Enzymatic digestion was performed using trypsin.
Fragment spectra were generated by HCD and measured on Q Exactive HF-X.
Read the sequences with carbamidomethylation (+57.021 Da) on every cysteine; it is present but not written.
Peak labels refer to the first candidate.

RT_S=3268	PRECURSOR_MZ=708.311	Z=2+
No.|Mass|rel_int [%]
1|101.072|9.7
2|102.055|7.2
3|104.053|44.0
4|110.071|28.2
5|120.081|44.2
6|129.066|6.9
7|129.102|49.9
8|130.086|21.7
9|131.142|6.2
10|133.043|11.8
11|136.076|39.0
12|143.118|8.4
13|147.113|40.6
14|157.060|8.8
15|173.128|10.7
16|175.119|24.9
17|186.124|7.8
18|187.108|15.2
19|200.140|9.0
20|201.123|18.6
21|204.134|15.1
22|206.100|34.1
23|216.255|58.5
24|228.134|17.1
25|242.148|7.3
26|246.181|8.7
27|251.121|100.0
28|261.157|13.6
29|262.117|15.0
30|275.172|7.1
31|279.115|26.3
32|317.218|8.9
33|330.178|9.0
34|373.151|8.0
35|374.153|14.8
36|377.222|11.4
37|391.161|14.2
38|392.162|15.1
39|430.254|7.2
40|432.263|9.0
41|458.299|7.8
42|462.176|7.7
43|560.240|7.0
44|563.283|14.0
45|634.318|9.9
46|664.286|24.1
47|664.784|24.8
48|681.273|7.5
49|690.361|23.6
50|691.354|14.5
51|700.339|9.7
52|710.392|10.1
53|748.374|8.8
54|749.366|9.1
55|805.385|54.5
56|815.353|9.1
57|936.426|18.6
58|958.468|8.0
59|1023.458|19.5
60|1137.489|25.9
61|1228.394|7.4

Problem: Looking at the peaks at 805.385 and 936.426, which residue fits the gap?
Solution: The match is methionine (M): gap 131.041, residue mass 131.040.

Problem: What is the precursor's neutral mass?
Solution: Subtract 1.00728 from the m/z and multiply the result by 2: 1414.607 Da.

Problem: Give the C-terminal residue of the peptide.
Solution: Lysine (K).

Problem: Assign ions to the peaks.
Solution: 101.07 [int(AG-CO)], 102.06 [Imm-E], 104.05 [Imm-M], 120.08 [Imm-F], 129.07 [int(AG)], 129.10 [y1-H2O], 130.09 [y1-NH3], 147.11 [y1], 246.18 [y2], 251.12 [a2], 262.12 [int(FN)], 279.12 [b2], 377.22 [y3], 462.18 [b4-H2O], 563.28 [y5], 634.32 [y6], 805.39 [y8], 936.43 [y9], 1023.46 [y10]

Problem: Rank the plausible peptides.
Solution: MFNSMGNAGEMVK
Match confidence: 0.99